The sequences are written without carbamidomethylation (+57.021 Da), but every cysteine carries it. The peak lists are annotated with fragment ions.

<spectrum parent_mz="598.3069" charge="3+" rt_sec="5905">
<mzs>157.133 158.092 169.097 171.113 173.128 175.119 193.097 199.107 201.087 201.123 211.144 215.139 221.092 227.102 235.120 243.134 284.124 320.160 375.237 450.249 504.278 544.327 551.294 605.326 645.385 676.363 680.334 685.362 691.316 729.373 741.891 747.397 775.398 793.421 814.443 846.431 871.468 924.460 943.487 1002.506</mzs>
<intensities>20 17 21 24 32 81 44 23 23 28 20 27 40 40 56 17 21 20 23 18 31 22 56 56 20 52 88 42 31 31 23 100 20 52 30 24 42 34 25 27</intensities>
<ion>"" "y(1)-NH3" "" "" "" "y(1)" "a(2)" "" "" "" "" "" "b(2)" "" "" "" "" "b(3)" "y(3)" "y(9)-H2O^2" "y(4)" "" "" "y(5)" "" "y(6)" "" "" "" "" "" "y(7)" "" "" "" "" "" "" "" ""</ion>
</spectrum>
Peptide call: GYVAELGADGIAATETVR
Confidence in the match: fairly high
Formula: C77H125N21O28
Theoretical neutral mass: 1791.9003 Da
Explained intensity: 34%
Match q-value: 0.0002
Organism: Ruegeria pomeroyi
Probably co-isolated: PHPLVTPEMIETFQR, charge 3, m/z 598.98; its peaks: b(2) 235.120, b(5) 544.327, y(4) 551.294, y(5) 680.334, y(6) 793.421, b(8) 871.468, y(7) 924.460, b(9) 1002.506

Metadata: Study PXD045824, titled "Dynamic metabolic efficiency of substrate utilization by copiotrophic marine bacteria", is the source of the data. Species in the dataset: Alteromonas macleodii and Ruegeria pomeroyi DSS-3. Recorded for this sample: strain: DSS-3; material: cells; medium: acetate. The proteins underwent trypsin digestion. Instrument: Orbitrap Fusion.